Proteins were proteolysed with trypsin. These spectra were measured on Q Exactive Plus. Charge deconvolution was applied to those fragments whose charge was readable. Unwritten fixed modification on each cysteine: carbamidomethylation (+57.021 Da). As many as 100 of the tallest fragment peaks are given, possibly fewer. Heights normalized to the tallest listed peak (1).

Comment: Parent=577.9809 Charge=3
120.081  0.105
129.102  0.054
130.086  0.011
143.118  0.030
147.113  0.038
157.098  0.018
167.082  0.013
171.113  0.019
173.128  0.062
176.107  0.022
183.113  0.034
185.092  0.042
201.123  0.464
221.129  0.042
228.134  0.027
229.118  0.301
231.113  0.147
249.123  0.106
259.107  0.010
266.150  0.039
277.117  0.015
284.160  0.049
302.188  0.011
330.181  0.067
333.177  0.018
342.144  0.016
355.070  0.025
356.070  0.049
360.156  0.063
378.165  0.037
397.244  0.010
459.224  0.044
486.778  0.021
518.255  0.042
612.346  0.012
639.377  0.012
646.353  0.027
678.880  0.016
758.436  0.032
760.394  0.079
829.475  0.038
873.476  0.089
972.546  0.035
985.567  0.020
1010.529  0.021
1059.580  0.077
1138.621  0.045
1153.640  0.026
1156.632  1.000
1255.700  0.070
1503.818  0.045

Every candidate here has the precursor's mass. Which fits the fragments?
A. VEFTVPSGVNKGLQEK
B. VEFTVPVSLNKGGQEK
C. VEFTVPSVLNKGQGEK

C, that is, VEFTVPSVLNKGQGEK. b and y ions with a match: 10 for A, 12 for B and 14 for C.

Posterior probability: 99%
Peak labels:
  147.113 y(1)
  333.177 y(3)
  518.255 y(5)
  646.353 y(6)
  873.476 y(8)
  486.778 y(9)(2+)
  1059.580 y(10)
  1156.632 y(11)
  1255.700 y(12)
  678.880 y(13)(2+)
  1503.818 y(14)
  229.118 b(2)
  760.394 b(7)
  972.546 b(9)
  129.102 y(1)-18
  130.086 y(1)-17
  1138.621 y(11)-18
  459.224 b(4)-18
  201.123 a(2)
  157.098 internal PS-28
  167.082 internal PS-18
  185.092 internal PS
  221.129 internal FT-28
  228.134 internal LN
  231.113 internal FT-18
  249.123 internal FT
  259.107 internal EF-18
  266.150 internal VPS-18
  277.117 internal EF
  284.160 internal VPS
  360.156 internal EFT-18
  378.165 internal EFT
  397.244 internal PSVL
  120.081 imm F